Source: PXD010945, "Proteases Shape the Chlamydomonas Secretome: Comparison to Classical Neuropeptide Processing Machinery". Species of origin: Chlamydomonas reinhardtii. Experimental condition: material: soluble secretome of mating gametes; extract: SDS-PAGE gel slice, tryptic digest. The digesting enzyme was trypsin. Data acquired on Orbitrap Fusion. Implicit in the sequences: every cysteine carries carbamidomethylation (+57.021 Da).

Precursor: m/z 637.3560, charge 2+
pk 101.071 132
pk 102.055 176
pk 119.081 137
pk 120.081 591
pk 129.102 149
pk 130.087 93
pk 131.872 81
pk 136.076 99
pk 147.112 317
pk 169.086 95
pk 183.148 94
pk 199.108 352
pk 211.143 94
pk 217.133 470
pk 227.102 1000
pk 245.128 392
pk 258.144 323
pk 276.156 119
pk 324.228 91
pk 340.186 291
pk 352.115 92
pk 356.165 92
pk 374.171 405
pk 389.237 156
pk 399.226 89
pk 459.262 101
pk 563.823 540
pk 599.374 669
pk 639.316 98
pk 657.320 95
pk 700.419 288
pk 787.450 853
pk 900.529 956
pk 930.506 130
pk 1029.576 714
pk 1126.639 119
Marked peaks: 102.055 is Imm-E | 120.081 is Imm-F | 129.102 is y1-18 | 130.087 is y1-17 | 147.112 is y1 | 183.148 is internal PI-28 | 199.108 is internal TP | 211.143 is internal PI | 217.133 is a2 | 227.102 is internal PE | 245.128 is b2 | 258.144 is y2-18 | 276.156 is y2 | 324.228 is internal PIL | 340.186 is internal PEI | 356.165 is b3-18 | 374.171 is b3 | 389.237 is y3 | 399.226 is internal ISTP | 563.823 is y10^2+ | 599.374 is y5 | 657.320 is b6-18 | 700.419 is y6 | 787.450 is y7 | 900.529 is y8 | 1029.576 is y9 | 1126.639 is y10
Top hit: FPEISTPILEK
Probability correct: 0.99
Modified residues: none
Molecular formula: C60H96N12O18
Calculated monoisotopic mass: 1272.6966 Da
Mass error: +0.7 ppm
Share of listed intensity explained: 91%
Bonds covered: 9 of 10
Protein match: Elongin-C (CHLRE_01g061442v5, A8JCS9)
Protein's organism: Chlamydomonas reinhardtii